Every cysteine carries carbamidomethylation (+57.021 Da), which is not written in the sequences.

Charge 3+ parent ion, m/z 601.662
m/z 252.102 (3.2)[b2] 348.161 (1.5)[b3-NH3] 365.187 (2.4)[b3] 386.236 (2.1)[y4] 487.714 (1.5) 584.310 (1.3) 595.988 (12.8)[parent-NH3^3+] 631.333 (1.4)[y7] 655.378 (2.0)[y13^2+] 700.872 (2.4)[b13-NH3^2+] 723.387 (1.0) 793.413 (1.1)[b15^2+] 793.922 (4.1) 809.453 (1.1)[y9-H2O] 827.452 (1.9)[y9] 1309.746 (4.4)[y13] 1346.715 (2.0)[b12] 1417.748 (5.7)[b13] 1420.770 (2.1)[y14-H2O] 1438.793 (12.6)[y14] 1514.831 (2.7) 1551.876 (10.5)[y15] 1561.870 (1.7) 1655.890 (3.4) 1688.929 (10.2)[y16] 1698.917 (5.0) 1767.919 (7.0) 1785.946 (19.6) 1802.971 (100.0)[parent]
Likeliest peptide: NHIENIVRPVSSAPAAK (almost certain)
Modified residues: none | Theoretical neutral mass: 1801.9799 Da | Explained intensity: 79% | Neutral mass: 1801.964 Da

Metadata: Digested with trypsin.